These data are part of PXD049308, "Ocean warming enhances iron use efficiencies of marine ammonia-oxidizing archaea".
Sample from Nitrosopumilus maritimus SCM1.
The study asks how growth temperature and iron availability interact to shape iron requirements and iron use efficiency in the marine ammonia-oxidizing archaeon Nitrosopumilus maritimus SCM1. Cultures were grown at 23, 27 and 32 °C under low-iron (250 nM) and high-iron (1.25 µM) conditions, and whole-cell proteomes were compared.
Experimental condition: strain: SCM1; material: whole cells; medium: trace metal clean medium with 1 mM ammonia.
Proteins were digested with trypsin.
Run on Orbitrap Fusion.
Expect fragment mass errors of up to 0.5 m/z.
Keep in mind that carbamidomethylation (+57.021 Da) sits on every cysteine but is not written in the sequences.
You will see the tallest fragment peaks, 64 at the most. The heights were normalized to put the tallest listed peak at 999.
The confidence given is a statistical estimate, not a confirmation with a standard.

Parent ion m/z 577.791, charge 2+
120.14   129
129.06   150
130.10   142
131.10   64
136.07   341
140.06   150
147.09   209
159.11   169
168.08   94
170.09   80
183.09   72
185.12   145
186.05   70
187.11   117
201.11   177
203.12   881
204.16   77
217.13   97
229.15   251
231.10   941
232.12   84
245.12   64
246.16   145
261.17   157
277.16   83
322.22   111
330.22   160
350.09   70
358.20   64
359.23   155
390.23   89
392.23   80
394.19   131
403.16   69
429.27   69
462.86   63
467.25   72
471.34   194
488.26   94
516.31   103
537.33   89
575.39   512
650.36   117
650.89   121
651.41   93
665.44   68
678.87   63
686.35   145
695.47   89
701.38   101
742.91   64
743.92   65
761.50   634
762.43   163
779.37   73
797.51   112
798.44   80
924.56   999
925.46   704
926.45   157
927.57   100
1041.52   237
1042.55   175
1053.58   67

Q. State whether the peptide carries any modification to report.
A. No, none.

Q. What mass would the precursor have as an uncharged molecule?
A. 1153.567 Da, from (m/z − 1.00728) × 2.

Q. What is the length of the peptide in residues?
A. 9 amino acid residues.

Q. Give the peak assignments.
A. [(147.09, "y1"), (246.16, "y2"), (359.23, "y3"), (488.26, "y4"), (245.12, "y4^2"), (575.39, "y5"), (761.50, "y6"), (924.56, "y7"), (462.86, "y7^2"), (1053.58, "y8"), (231.10, "b2"), (394.19, "b3"), (129.06, "y1-H2O"), (229.15, "y2-NH3"), (203.12, "a2"), (136.07, "imm. Y"), (159.11, "imm. W"), (762.43, "y6 iso1"), (925.46, "y7 iso1")]

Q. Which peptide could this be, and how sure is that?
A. TEYWSELVK
Confidence: almost certain, 99%

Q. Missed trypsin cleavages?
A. No.

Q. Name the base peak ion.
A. m/z 924.56 is assigned as y7, that is, the last 7 residues (YWSELVK), charge 1+.